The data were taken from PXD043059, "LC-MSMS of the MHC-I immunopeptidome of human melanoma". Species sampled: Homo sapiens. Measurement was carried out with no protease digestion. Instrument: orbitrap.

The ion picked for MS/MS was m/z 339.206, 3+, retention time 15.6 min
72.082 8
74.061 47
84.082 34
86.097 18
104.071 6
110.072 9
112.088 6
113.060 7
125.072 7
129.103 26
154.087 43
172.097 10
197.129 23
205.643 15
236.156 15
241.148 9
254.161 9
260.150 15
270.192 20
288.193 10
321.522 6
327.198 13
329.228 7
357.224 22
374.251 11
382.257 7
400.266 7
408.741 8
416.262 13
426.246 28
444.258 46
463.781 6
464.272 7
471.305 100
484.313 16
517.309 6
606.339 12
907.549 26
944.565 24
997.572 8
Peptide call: RLSSTPRKA
Confidence: 99%
Next best: -
Formula: C42H78N16O13; Theoretical neutral mass: 1014.5934 Da; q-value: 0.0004; From protein: Protein FAM83D (FAM83D, Q9H4H8); Location: 336-344; Species: Homo sapiens
Fragment annotation: T immonium 74.06, K-17 immonium 84.08, L/I immonium 86.10, R-17 immonium 112.09, y4^2+ 236.16, b2 270.19, a3 329.23, b3 357.22, y3 374.25, internal PRK 382.26, a4 416.26, b4-18 426.25, b4 444.26, b8^2+ 463.78, y4 471.31